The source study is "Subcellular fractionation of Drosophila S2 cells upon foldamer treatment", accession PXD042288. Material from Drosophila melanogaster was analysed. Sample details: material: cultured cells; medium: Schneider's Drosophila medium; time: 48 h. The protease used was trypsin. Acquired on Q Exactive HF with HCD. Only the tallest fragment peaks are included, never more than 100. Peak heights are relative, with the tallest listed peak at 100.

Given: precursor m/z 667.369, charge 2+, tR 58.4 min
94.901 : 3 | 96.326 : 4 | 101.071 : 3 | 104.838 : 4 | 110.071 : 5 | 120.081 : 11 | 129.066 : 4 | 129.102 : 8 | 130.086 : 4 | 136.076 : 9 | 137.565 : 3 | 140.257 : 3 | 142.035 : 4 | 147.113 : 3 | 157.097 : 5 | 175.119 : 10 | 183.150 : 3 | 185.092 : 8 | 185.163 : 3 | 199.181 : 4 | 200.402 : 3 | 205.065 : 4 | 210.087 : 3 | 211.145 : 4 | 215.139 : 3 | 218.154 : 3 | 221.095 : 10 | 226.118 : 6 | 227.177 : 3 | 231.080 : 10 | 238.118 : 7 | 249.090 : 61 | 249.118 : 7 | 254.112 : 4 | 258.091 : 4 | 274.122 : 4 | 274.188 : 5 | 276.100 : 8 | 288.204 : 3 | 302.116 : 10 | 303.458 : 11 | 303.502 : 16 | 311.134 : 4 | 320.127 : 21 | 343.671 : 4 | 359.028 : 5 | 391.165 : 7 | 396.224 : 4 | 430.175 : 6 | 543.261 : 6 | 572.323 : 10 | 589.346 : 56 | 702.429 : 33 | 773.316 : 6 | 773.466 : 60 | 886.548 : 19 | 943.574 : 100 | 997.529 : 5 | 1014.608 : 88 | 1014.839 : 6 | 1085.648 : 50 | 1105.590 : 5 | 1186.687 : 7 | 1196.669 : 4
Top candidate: M[+15.9949]TAAGLALPFGLR
Estimated confidence: 99%
Modifications: oxidation on M1
Calculated mass: 1332.7224 Da
Intensity explained: 76%
Cleavages seen: 10 of 12
Source protein: Protein misato (mst, O01939)
Protein's organism: Drosophila melanogaster
Fragment matches: 101.071 internal AG-CO | 120.081 Imm-F | 129.066 internal AG | 175.119 y1 | 183.150 internal LP-CO | 185.092 b2-CH4SO | 211.145 internal LP | 221.095 a2 | 231.080 b2-H2O | 249.090 b2 | 288.204 y2 | 302.116 b3-H2O | 320.127 b3 | 391.165 b4 | 430.175 b5-H2O | 543.261 b6-H2O | 572.323 y5-NH3 | 589.346 y5 | 702.429 y6 | 773.466 y7 | 886.548 y8 | 943.574 y9 | 1014.608 y10 | 1085.648 y11 | 1186.687 y12